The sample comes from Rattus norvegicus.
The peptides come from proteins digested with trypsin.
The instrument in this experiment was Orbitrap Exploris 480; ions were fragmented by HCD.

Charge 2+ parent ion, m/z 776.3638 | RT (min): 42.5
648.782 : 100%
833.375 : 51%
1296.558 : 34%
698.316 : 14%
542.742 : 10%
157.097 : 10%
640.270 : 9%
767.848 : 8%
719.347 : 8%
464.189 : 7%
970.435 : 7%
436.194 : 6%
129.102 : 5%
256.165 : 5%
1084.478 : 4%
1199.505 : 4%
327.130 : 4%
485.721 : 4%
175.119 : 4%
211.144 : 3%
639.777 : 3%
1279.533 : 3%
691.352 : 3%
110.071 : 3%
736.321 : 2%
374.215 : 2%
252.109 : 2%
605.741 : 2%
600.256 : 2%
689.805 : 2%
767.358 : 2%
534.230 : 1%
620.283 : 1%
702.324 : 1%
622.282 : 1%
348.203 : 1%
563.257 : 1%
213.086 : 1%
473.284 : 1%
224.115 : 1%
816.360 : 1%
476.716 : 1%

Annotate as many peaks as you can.
648.782 is y12²⁺, 833.375 is y8, 1296.558 is y12, 698.316 is y13²⁺, 542.742 is y10²⁺, 157.097 is b2, 640.270 is y12-NH3²⁺, 767.848 is prec-NH3²⁺, 719.347 is b7, 464.189 is internal PDNH, 970.435 is y9, 129.102 is a2, 256.165 is b3, 1084.478 is y10, 1199.505 is y11, 327.130 is internal PDN, 485.721 is y9²⁺, 175.119 is y1, 639.777 is y12-H2O²⁺, 1279.533 is y12-NH3, 691.352 is a7, 110.071 is immonium H, 736.321 is y7, 374.215 is y4, 252.109 is internal NH, 600.256 is y11²⁺, 689.805 is y13-NH3²⁺, 767.358 is prec-H2O²⁺, 534.230 is y10-NH3²⁺, 702.324 is b7-NH3, 622.282 is y6, 213.086 is internal PD, 473.284 is y5, 224.115 is internal NH-CO

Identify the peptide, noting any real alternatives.
  GVVPDNHPNC[Methylthio]VGAAR: 99%